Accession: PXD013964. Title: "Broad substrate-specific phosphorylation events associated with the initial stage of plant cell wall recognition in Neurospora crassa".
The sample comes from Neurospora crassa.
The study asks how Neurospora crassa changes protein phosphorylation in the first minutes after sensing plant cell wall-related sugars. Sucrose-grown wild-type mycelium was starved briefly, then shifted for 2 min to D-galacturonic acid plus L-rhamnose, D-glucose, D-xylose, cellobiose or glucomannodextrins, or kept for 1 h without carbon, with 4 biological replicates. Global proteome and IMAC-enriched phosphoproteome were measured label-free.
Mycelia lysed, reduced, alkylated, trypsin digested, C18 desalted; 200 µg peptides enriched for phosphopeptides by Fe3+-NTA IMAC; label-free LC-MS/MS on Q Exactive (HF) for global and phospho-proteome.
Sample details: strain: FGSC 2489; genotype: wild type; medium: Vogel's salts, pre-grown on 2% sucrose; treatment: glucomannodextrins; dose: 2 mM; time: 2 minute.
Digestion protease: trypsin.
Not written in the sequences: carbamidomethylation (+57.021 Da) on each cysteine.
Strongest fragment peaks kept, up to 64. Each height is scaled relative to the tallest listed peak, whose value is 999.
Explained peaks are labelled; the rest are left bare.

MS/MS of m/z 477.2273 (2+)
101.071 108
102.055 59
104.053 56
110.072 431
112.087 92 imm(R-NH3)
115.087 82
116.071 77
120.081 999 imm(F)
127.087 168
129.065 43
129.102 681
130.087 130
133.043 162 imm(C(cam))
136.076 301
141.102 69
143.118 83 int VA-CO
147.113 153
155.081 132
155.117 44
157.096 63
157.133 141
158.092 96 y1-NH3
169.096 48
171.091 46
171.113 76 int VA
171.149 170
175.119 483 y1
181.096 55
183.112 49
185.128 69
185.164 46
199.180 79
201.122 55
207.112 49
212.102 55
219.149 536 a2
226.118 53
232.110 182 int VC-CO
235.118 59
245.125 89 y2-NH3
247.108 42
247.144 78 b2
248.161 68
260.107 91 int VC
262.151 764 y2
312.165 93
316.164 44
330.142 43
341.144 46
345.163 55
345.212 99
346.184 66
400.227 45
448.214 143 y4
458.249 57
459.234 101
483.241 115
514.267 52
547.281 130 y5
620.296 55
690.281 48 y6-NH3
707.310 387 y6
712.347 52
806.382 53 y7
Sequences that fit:
- FVCVADSR (99%)
Mods: only the fixed ones | Intensity explained: 49% | Bonds covered: 6 of 7 | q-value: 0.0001 | Protein: Ribose-5-phosphate isomerase (ppm-3, V5IM49) | Location: 215-222 | Protein's organism: Neurospora crassa